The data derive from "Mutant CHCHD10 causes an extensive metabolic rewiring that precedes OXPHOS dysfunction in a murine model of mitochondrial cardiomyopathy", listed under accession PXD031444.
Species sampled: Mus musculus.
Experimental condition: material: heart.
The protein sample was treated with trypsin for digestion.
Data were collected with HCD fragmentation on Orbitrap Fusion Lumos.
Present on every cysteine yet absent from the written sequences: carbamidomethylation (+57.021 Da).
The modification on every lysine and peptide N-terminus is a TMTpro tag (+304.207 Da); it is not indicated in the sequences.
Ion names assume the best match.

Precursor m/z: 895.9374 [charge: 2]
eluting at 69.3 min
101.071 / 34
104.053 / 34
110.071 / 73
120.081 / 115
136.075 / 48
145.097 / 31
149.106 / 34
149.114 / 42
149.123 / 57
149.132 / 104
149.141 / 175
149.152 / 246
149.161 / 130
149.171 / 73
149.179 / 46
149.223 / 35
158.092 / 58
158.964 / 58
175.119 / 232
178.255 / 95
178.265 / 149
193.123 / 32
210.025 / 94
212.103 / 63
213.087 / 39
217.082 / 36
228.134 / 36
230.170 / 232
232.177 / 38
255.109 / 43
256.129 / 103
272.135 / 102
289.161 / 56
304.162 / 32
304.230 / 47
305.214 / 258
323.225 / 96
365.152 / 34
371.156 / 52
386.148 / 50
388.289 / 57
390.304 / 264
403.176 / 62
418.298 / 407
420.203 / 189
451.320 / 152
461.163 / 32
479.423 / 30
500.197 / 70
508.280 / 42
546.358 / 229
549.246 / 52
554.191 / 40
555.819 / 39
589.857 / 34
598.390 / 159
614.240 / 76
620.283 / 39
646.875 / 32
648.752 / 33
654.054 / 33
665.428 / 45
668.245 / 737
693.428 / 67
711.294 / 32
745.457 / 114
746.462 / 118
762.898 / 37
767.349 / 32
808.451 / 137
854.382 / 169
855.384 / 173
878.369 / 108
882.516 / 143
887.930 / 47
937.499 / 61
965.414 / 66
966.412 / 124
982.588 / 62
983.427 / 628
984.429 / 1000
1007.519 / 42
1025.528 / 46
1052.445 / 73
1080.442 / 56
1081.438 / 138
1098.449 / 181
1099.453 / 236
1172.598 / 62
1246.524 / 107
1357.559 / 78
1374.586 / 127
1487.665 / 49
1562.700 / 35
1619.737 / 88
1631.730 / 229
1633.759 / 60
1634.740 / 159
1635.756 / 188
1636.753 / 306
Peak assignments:
  175.119 y1
  289.161 y2
  420.203 y3
  549.246 y4
  620.283 y5
  767.349 y6
  854.382 y7
  983.427 y8
  1098.449 y9
  418.298 b1
  546.358 b2
  693.428 b3
  808.451 b4
  937.499 b5
  158.092 y1-NH3
  272.135 y2-NH3
  403.176 y3-NH3
  965.414 y8-H2O
  1080.442 y9-H2O
  1081.438 y9-NH3
  390.304 a1
  665.428 a3
  101.071 imm Q
  104.053 imm M
  120.081 imm F
  305.214 tag ion
  855.384 y7 isotope
  1099.453 y9 isotope
Top hit: IQFN[Deamidated]ESFAEMNR
Probability: 99%
Close rivals: none
Theoretical neutral mass: 1789.8630 Da | Intensity explained: 36% | Cleavages seen: 11 of 11 | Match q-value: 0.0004 | Species: Mus musculus | Order not fixed by the main ion series: none